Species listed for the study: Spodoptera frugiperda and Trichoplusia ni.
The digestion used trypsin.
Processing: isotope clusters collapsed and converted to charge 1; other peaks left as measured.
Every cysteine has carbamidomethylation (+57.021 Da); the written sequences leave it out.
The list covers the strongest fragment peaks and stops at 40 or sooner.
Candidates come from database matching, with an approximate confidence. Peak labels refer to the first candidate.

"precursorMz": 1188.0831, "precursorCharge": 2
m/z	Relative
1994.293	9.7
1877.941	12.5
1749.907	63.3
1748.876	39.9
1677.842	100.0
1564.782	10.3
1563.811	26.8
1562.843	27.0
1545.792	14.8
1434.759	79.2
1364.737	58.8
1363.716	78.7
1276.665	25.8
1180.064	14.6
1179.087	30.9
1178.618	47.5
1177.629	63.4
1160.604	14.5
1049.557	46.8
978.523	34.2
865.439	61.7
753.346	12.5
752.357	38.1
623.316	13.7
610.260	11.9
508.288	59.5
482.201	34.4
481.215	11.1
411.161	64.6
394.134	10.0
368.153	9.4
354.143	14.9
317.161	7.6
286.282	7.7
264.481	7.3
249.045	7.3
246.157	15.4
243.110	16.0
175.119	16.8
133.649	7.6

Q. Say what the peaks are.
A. 175.119 y1 | 243.110 b2 | 246.157 y2 | 354.143 b3-NH3 | 411.161 b4-NH3 | 481.215 b5-H2O | 482.201 b5-NH3 | 508.288 y4 | 610.260 b6-NH3 | 623.316 y5 | 752.357 y6 | 865.439 y7 | 978.523 y8 | 1049.557 y9 | 1160.604 y10-NH3 | 1177.629 y10 | 1179.087 precursor-H2O^2 | 1363.716 y12 | 1434.759 y13 | 1545.792 y14-NH3 | 1562.843 y14 | 1677.842 y15 | 1748.876 y16

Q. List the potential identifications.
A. QNQGAQADQASVQALLEDYVAR, confident

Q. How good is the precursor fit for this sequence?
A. Theory gives m/z 1188.0829; the error is then +0.1 ppm.

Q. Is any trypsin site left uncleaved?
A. No site was missed.

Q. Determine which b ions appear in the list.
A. b2.